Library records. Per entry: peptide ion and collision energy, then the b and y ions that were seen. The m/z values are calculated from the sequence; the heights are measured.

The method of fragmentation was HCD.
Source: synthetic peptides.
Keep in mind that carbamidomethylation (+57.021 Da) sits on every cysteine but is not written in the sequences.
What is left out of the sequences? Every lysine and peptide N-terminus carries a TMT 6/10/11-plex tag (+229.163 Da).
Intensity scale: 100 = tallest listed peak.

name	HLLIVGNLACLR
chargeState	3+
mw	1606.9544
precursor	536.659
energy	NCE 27
m/z  I  label
803.419  100  y7
593.397  97  b3
353.744  86  b4^2
519.271  77  y4
706.481  61  b4
297.202  57  b3^2
902.488  42  y8
488.811  33  b7^2
480.313  31  b2
545.353  28  b8^2
746.398  28  y6
403.279  22  b5^2
431.789  21  b6^2
448.234  20  y3
632.355  20  y5
451.747  12  y8^2
1015.572  11  y9
367.229  10  b1
240.660  7  b2^2
862.571  7  b6
976.614  6  b7
175.119  4  y1
316.681  4  y5^2
288.203  3  y2
508.289  3  y9^2
373.703  2  y6^2
580.871  2  b9^2
1128.656  1  y10

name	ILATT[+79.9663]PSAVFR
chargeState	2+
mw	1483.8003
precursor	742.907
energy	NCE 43
m/z  I  label
343.254  100  b1
676.378  76  y6
456.338  62  b2
175.119  53  y1
527.375  41  b3
628.423  13  b4
322.187  11  y2
421.256  8  y3
492.293  8  y4
579.325  4  y5

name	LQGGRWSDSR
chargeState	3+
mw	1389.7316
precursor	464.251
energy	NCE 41
m/z  I  label
262.151  100  y2
175.119  37  y1
565.301  16  b8^2
343.254  13  b1
650.289  11  y5
371.232  9  b5^2
464.210  9  y4
471.313  9  b2
585.356  8  b4
377.178  4  y3
528.334  4  b3
507.788  2  b7^2
464.272  1  b6^2
608.817  1  b9^2

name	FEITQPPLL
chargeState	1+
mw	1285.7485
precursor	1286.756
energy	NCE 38
m/z  I  label
506.281  100  b2
619.365  45  b3
439.292  39  y4
720.413  38  b4
377.239  26  b1
848.472  23  b5
342.239  18  y3
245.186  4  y2
945.524  2  b6

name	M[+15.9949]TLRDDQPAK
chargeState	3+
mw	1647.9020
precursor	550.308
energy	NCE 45
m/z  I  label
544.366  100  y3
586.335  66  y8^2
376.276  60  y1
447.313  49  y2
672.424  22  y4
636.859  13  y9^2
272.686  9  y3^2
902.478  9  y6
478.253  8  b2
591.337  7  b3
787.451  7  y5
377.206  4  b1
489.250  4  b6^2
529.793  2  y7^2
431.736  1  b5^2